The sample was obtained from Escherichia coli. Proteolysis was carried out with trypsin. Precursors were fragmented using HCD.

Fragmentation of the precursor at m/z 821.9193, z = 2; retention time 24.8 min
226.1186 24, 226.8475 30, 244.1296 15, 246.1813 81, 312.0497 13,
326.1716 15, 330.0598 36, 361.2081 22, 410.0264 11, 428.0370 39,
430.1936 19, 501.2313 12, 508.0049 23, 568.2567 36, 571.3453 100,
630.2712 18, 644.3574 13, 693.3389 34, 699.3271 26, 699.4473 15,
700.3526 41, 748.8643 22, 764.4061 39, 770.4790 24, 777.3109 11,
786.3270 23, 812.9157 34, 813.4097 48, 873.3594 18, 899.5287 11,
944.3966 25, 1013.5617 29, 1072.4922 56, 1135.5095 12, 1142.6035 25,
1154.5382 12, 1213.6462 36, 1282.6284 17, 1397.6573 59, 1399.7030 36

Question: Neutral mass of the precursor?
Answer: 1641.824 Da, which is the difference m/z − 1.00728 multiplied by 2.

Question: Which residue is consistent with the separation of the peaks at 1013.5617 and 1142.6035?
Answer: The gap comes to 129.0418. The residue that fits is glutamate (E), residue mass 129.0426.

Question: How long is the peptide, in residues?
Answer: 15 residues.

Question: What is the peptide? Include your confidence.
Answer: DKGEAENEAKPIDVK
Match probability: 0.99

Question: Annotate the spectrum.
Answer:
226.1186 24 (b2-H2O), 226.8475 30 (n/a), 244.1296 15 (b2), 246.1813 81 (y2), 312.0497 13 (n/a),
326.1716 15 (internal PID), 330.0598 36 (n/a), 361.2081 22 (y3), 410.0264 11 (n/a), 428.0370 39 (n/a),
430.1936 19 (b4), 501.2313 12 (b5), 508.0049 23 (n/a), 568.2567 36 (n/a), 571.3453 100 (y5),
630.2712 18 (b6), 644.3574 13 (n/a), 693.3389 34 (n/a), 699.3271 26 (b13 2+), 699.4473 15 (y6),
700.3526 41 (y13 2+), 748.8643 22 (b14 2+), 764.4061 39 (y14 2+), 770.4790 24 (y7), 777.3109 11 (n/a),
786.3270 23 (n/a), 812.9157 34 (prec-H2O 2+), 813.4097 48 (prec-NH3 2+), 873.3594 18 (b8), 899.5287 11 (y8),
944.3966 25 (b9), 1013.5617 29 (y9), 1072.4922 56 (b10), 1135.5095 12 (n/a), 1142.6035 25 (y10),
1154.5382 12 (n/a), 1213.6462 36 (y11), 1282.6284 17 (b12), 1397.6573 59 (b13), 1399.7030 36 (y13)

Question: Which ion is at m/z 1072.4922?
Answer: Peak m/z 1072.4922 -> b10: the first 10 residues (DKGEAENEAK), charge 1+.